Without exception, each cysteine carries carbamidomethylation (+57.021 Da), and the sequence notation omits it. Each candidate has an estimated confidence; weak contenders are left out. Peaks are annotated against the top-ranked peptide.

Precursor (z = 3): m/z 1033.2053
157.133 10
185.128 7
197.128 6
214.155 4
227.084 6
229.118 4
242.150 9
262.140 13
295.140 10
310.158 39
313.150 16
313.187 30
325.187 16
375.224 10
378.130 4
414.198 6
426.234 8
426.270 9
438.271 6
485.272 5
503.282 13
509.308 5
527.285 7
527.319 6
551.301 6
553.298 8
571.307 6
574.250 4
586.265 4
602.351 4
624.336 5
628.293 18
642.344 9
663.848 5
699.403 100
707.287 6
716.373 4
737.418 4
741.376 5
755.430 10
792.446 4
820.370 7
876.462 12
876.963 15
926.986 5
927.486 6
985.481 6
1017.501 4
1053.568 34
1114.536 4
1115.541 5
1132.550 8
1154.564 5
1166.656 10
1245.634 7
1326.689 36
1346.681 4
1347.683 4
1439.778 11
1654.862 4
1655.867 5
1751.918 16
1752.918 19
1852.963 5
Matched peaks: 262.140: y2, 375.224: y3, 503.282: y4, 602.351: y5, 699.403: y6, 1053.568: y7, 1166.656: y8, 1326.689: y9, 663.848: y9(2+), 1439.778: y10, 1654.862: y12, 1751.918: y13, 876.462: y13(2+), 1852.963: y14, 926.986: y14(2+), 185.128: b2, 313.187: b3, 426.270: b4, 527.319: b5, 642.344: b6, 755.430: b7, 985.481: b9, 1132.550: b10, 1245.634: b11, 1346.681: b12, 485.272: y4-18, 509.308: b5-18, 624.336: b6-18, 737.418: b7-18, 1114.536: b10-18, 157.133: a2, 197.128: int(PV), 214.155: int(LQ-28), 229.118: int(DI), 242.150: int(LQ), 295.140: int(PSQ-18), 313.150: int(PSQ), 325.187: int(PVQ), 378.130: int(DDF), 414.198: int(TPSQ), 426.234: int(PSQI), 438.271: int(PVQI), 551.301: int(K[Biotin]PV), 553.298: int(PVQID), 586.265: int(PSQIC), 628.293: int(CIK[Biotin]), 741.376: int(ICIK[Biotin]), 876.963: y13(2+) isotope, 927.486: y14(2+) isotope, 1115.541: b10-18 isotope, 1347.683: b12 isotope, 1655.867: y12 isotope, 1752.918: y13 isotope
Ranked matches:
* ALQLTDIDDFITPSQICIK[Biotin]PVQIDK - 90%
PTMs: biotinylation on K19
Matched intensity: 87%
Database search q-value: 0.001
Protein match: Probable cytosolic Fe-S cluster assembly factor CG17683 (CG17683, Q8SYS7)
Residues: 7-31
Species: Drosophila melanogaster

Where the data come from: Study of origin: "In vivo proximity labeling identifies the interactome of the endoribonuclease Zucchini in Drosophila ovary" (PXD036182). The sample material stems from Drosophila melanogaster. The sample was digested using trypsin. The peptide ions were fragmented by HCD; the mass spectrometer was Orbitrap Eclipse.